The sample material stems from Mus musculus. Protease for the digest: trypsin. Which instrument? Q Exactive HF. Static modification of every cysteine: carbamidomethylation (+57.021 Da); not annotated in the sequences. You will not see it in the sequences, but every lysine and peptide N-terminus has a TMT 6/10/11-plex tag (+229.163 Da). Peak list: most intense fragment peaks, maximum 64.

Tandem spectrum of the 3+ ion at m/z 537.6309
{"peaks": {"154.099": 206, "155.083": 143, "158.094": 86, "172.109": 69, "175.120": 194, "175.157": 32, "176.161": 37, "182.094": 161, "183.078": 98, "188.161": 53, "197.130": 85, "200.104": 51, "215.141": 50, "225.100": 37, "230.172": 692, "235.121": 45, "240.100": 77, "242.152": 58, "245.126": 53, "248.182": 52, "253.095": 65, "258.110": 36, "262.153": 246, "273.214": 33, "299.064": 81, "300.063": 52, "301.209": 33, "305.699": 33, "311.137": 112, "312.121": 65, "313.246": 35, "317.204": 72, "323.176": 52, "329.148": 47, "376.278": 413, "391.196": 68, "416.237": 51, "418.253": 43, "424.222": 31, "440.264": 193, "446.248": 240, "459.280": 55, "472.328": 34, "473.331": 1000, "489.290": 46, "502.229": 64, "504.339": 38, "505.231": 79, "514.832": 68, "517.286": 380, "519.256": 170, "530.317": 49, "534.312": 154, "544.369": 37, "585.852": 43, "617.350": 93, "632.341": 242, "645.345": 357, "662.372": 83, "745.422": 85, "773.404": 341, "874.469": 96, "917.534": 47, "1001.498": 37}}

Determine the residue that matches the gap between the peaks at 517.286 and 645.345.
The gap comes to 128.059. The residue that fits is glutamine (Q), residue mass 128.059.

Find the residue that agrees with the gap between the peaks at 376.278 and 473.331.
The difference is 97.053, which corresponds to proline (P), residue mass 97.053.

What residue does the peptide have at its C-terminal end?
Lysine [K].

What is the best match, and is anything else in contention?
SEAQQPMHPK (99%)

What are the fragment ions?
376.28,y1
473.33,y2
305.70,y3++
317.20,b1
446.25,b2
517.29,b3
645.35,b4
773.40,b5
1001.50,b7
418.25,a2
489.29,a3
617.35,a4
311.14,internal-EAQ-H2O
329.15,internal-EAQ
230.17,intact tag

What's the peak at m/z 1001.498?
The peak at m/z 1001.498 comes from b7, that is, the first 7 residues (SEAQQPM), charge 1+.

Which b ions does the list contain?
b1, b2, b3, b4, b5 and b7.

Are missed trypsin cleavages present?
No.

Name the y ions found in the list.
y1, y2 and y3.